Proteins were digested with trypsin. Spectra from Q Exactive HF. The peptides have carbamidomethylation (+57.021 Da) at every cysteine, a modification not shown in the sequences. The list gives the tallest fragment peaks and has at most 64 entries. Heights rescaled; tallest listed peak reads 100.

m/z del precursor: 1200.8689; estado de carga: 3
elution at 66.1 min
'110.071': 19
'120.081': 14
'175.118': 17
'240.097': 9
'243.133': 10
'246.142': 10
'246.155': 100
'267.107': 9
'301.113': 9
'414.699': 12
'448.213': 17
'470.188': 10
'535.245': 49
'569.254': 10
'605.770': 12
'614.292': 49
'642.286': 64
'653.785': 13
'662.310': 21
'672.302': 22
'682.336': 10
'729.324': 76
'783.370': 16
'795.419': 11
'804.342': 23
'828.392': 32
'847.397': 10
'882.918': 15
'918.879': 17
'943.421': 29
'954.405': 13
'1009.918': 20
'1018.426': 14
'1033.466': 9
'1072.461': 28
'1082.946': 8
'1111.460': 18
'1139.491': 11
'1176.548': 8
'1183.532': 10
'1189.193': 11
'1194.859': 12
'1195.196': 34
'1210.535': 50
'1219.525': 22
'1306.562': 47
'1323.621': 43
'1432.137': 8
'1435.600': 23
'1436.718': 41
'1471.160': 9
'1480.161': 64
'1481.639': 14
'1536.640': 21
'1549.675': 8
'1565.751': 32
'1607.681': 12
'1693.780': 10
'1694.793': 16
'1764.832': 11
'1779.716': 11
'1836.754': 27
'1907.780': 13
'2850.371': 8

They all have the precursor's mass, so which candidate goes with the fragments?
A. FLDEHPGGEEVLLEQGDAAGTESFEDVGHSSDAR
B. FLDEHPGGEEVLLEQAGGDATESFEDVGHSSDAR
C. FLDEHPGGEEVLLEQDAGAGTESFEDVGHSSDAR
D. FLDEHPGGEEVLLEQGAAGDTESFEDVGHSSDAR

B, which is FLDEHPGGEEVLLEQAGGDATESFEDVGHSSDAR. Count the b and y ions that match: 32 for A, 39 for B, 32 for C and 33 for D.

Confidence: almost certain
Annotated peaks:
- H immonium, 110.071
- F immonium, 120.081
- y1, 175.118
- internal LE, 243.133
- y2, 246.155
- internal EH, 267.107
- internal AGGD, 301.113
- y8 2+, 414.699
- y4, 448.213
- internal PGGEE, 470.188
- y5, 535.245
- internal PGGEEV, 569.254
- b11 2+, 605.770
- a5, 614.292
- b5, 642.286
- y12 2+, 653.785
- b12 2+, 662.310
- y6, 672.302
- y7, 729.324
- b14 2+, 783.370
- y15 2+, 804.342
- y8, 828.392
- b15 2+, 847.397
- b16 2+, 882.918
- y18 2+, 918.879
- y9, 943.421
- y19 2+, 954.405
- y20-NH3 2+, 1009.918
- y20 2+, 1018.426
- y10, 1072.461
- y21 2+, 1082.946
- b10, 1111.460
- y22 2+, 1139.491
- parent-H2O 3+, 1194.859
- parent-NH3 3+, 1195.196
- b11, 1210.535
- y11, 1219.525
- y12, 1306.562
- b12, 1323.621
- y13, 1435.600
- b13, 1436.718
- y29-H2O 2+, 1471.160
- y29 2+, 1480.161
- y14, 1536.640
- b14, 1565.751
- y15, 1607.681
- b15, 1693.780
- b15 isotope, 1694.793
- b16, 1764.832
- y17, 1779.716
- y18, 1836.754
- y19, 1907.780